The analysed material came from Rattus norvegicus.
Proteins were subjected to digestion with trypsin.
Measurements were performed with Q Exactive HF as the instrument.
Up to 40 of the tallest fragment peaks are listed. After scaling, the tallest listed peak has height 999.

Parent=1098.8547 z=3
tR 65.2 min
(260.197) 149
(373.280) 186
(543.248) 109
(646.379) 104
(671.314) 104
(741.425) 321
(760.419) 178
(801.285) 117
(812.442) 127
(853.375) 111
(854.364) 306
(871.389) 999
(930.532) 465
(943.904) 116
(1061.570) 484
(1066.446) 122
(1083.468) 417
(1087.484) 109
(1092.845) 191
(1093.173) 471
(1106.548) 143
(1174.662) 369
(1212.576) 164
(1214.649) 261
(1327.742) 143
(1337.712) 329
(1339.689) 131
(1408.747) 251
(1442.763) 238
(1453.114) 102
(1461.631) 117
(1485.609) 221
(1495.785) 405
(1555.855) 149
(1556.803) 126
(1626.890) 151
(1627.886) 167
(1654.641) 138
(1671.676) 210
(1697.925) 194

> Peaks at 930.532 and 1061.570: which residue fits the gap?
The two peaks differ by 131.038; this matches methionine (M), residue mass 131.040.

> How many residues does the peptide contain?
Residue count: 30.

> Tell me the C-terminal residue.
The residue is lysine (K).

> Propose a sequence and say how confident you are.
QREEQAEPDGTEDADKSAYLMGLNSADLLK
How sure: very high

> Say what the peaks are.
260.197	y2+
373.280	y3+
646.379	y6+
760.419	y7+
930.532	y9+
1061.570	y10+
1174.662	y11+
1337.712	y12+
1408.747	y13+
1495.785	y14+
812.442	y15++
1106.548	y21++
1212.576	y23++
543.248	b4+
671.314	b5+
871.389	b7+
1083.468	b9+
1485.609	b13+
1671.676	b15+
943.904	b17++
1461.631	b27++
853.375	b7-H2O+
854.364	b7-NH3+
1066.446	b9-NH3+
1654.641	b15-NH3+
1453.114	b27-NH3++
1092.845	prec-H2O+++
1093.173	prec-NH3+++

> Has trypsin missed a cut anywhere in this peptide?
2 skipped, after R2 and K16.

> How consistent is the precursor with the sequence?
With a calculated m/z of 1098.8525, the error comes to +2.0 ppm.

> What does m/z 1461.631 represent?
m/z: 1461.631 | Ion: b27++ | Description: the first 27 residues (QREEQAEPDGTEDADKSAYLMGLNSAD), charge 2+

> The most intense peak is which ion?
At m/z 871.389: b7+, corresponding to the first 7 residues (QREEQAE), charge 1+.